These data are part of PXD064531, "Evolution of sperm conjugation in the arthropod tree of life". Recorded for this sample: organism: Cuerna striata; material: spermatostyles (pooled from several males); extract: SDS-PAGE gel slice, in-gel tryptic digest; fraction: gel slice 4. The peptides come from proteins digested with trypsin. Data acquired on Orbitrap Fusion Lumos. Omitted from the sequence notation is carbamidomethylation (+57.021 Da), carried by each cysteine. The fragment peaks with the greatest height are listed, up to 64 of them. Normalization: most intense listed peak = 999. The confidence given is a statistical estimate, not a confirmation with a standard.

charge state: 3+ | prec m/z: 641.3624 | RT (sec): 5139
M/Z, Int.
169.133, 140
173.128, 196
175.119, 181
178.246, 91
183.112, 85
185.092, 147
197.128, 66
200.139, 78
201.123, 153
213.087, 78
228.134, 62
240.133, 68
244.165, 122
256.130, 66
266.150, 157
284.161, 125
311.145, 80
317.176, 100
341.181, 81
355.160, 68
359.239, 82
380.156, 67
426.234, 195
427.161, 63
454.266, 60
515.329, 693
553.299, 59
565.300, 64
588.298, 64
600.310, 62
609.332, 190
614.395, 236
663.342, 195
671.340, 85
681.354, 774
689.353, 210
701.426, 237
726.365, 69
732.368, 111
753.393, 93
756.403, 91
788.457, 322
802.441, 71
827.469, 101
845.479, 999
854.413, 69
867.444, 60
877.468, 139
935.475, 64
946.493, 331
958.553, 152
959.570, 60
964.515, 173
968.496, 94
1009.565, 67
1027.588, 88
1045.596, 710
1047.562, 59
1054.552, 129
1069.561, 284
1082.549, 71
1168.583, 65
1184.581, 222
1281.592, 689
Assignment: SPAPSLQPVSIGSSVGVIAR
Probability: 99%
Modifications: none
Chemical formula: C84H144N24O27
Calculated mass: 1921.0633 Da
Mass error: +1.1 ppm
Backbone bonds with an ion: 13 of 19
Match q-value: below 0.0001
Neutral mass: 1921.065 Da
Order taken from the database: S1-P2, P4-L6, P8-V9, G16-V17, I18-A19
Peak identities: 845.479 y9 | 681.354 b7 | 1045.596 y11 | 515.329 y5 | 946.493 b10-H2O | 788.457 y8 | 701.426 y7 | 614.395 y6 | 173.128 SL-CO internal | 426.234 PSLQ internal | 663.342 b7-H2O | 175.119 y1 | 964.515 b10 | 266.150 PAP internal | 201.123 SL internal | 958.553 y10 | 185.092 b2 | 169.133 PV-CO internal | 877.468 b9 | 284.161 PVS internal | 827.469 y9-H2O | 1027.588 y11-H2O | 183.112 SL-H2O internal | 359.239 y3 | 197.128 PV internal | 256.130 b3 | 228.134 a3 | 454.266 PVSIG internal | 553.299 b6